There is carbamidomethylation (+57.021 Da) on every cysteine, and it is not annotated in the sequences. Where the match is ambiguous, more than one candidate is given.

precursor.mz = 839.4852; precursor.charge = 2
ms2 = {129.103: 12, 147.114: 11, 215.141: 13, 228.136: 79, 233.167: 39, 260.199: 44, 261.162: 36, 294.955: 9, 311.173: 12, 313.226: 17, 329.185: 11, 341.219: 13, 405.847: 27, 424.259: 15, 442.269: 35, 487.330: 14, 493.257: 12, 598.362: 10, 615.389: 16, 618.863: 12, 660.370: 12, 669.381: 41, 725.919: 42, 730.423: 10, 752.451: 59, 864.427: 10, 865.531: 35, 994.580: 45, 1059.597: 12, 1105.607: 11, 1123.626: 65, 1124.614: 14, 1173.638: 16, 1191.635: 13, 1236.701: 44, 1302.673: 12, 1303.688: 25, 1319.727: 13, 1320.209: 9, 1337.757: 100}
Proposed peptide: GGLITLEELHQQVLK [0.99]
Formula: C75H128N20O23
Theoretical neutral mass: 1676.9461 Da
Precursor mass error: +5.8 ppm
Intensity explained: 79%
Order not fixed by the main ion series: G1-L3, Q12-V13
Ion assignments:
| m/z | ion |
|---|---|
| 147.114 | y1 |
| 260.199 | y2 |
| 487.330 | y4 |
| 615.389 | y5 |
| 752.451 | y6 |
| 865.531 | y7 |
| 994.580 | y8 |
| 1123.626 | y9 |
| 1236.701 | y10 |
| 618.863 | y10^2+ |
| 1337.757 | y11 |
| 669.381 | y11^2+ |
| 725.919 | y12^2+ |
| 228.136 | b3 |
| 341.219 | b4 |
| 442.269 | b5 |
| 1191.635 | b11 |
| 129.103 | y1-H2O |
| 598.362 | y5-NH3 |
| 1105.607 | y9-H2O |
| 1319.727 | y11-H2O |
| 660.370 | y11-H2O^2+ |
| 424.259 | b5-H2O |
| 1173.638 | b11-H2O |
| 1302.673 | b12-NH3 |
| 313.226 | a4 |
| 215.141 | internal IT |
| 493.257 | internal HQQV |

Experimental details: Organism: Homo sapiens. The peptide ions were fragmented by HCD.